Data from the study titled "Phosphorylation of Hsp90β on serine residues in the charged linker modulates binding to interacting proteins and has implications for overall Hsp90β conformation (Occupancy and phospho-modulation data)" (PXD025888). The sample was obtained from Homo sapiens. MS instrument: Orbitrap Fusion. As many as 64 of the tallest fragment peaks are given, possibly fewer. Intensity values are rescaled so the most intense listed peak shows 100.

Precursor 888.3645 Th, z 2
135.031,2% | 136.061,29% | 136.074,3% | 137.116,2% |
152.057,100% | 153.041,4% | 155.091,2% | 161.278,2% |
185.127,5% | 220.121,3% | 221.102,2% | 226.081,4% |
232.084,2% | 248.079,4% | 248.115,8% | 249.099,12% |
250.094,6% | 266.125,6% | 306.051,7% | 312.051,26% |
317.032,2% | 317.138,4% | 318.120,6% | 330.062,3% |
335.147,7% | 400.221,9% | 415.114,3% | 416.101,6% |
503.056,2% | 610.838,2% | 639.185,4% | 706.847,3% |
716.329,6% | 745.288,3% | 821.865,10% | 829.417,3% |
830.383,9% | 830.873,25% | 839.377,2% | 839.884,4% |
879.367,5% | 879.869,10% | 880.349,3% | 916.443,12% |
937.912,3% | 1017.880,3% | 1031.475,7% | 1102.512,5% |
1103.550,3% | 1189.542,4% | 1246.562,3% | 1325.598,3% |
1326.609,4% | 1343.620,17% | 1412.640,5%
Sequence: QHS(ph)PGSADSLSNDSQR(+10), probability 0.99
Calculated mass: 1774.7147 Da | Cleavages seen: 11 of 15 | Species: Homo sapiens | Neutral mass: 1774.714 Da | Order taken from the database: Q1-H2, S11-D13, S14-Q15
Interpreted peaks: 185.127 = y1 | 248.115 = b2-H2O | 249.099 = b2-NH3 | 266.125 = b2 | 335.147 = b3-H3PO4 | 400.221 = y3 | 415.114 = b3-H2O | 416.101 = b3-NH3 | 716.329 = y6 | 829.417 = y7 | 839.377 = precursor-H3PO4^2 | 839.884 = precursor-H3PO4^2 13C | 879.367 = precursor-H2O^2 | 879.869 = precursor-NH3^2 | 916.443 = y8 | 1031.475 = y9 | 1102.512 = y10 | 1189.542 = y11 | 1246.562 = y12 | 1325.598 = y13-H2O | 1326.609 = y13-NH3 | 1343.620 = y13 | 1412.640 = y14-H3PO4